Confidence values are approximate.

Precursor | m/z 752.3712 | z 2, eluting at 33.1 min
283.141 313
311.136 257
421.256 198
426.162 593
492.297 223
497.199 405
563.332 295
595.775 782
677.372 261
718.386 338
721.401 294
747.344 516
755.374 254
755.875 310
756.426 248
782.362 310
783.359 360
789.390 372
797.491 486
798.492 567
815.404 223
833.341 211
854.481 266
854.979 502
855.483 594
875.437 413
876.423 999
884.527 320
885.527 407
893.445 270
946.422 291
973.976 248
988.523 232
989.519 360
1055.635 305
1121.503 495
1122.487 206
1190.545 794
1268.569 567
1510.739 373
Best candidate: SLIPFLENDDANR
Est. probability: 0.65
Other candidates: none in contention
Assignments:
283.141 313 ?
311.136 257 ?
421.256 198 ?
426.162 593 ?
492.297 223 ?
497.199 405 ?
563.332 295 ?
595.775 782 y10^2
677.372 261 ?
718.386 338 ?
721.401 294 ?
747.344 516 ?
755.374 254 ?
755.875 310 ?
756.426 248 ?
782.362 310 ?
783.359 360 ?
789.390 372 ?
797.491 486 ?
798.492 567 ?
815.404 223 ?
833.341 211 y7
854.481 266 ?
854.979 502 ?
855.483 594 ?
875.437 413 ?
876.423 999 ?
884.527 320 ?
885.527 407 ?
893.445 270 ?
946.422 291 y8
973.976 248 ?
988.523 232 ?
989.519 360 ?
1055.635 305 ?
1121.503 495 ?
1122.487 206 ?
1190.545 794 y10
1268.569 567 ?
1510.739 373 ?

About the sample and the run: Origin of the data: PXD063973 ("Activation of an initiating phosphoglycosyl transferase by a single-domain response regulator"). Species of origin: Myxococcus xanthus DK 1622. Experimental condition: strain: DK1622 background; material: cells. The proteins had been digested by trypsin. Instrument = Orbitrap Exploris 480; fragmentation = HCD.